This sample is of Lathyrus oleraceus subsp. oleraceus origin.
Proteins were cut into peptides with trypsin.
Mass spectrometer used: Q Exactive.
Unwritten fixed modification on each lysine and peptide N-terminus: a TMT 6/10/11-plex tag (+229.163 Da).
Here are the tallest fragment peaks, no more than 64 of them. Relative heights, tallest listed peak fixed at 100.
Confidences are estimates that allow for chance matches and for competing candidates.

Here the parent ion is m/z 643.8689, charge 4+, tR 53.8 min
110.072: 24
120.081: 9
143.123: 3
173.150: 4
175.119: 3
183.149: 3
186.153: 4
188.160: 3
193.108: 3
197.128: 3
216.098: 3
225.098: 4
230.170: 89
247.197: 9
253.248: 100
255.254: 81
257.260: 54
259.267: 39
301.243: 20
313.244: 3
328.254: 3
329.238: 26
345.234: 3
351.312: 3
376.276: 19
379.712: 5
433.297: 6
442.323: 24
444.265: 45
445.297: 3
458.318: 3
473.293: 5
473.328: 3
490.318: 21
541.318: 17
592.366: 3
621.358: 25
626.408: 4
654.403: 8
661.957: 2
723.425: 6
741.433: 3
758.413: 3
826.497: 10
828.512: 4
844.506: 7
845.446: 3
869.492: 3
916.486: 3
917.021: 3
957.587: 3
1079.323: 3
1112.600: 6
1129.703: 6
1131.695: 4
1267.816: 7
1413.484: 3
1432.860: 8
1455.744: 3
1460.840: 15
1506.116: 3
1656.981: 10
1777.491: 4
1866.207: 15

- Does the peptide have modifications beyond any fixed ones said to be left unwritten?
  No modification to report.

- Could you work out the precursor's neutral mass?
  Evaluating 4 × (m/z − 1.00728) gives 2571.446 Da.

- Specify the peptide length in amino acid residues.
  Number of residues: 17.

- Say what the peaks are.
  * 110.072 = imm. H
* 120.081 = imm. F
* 230.170 = intact tag
* 301.243 = a1
* 329.238 = b1
* 376.276 = y1
* 379.712 = y4²⁺
* 444.265 = b2
* 473.293 = y2-NH3
* 490.318 = y2
* 541.318 = b3
* 592.366 = internal FSK
* 621.358 = y3
* 626.408 = a4
* 654.403 = b4
* 723.425 = b5-H2O
* 741.433 = b5
* 758.413 = y4
* 845.446 = y5
* 869.492 = b6
* 916.486 = y6
* 1112.600 = y8
* 1432.860 = a9
* 1460.840 = b9
* 1656.981 = b11

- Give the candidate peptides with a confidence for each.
  VDPISQFSKPVASHMNK - 99%

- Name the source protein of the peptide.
  DUF2470 domain-containing protein (KIW84_032982, A0A9D5AXE0, Pisum sativum), residues 291 to 307; the same sequence is also encoded elsewhere (other genes: 1).

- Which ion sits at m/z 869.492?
  m/z 869.492 is assigned as b6, that is, the first 6 residues (VDPISQ), charge 1+.

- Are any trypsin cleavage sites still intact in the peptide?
  Zero missed sites.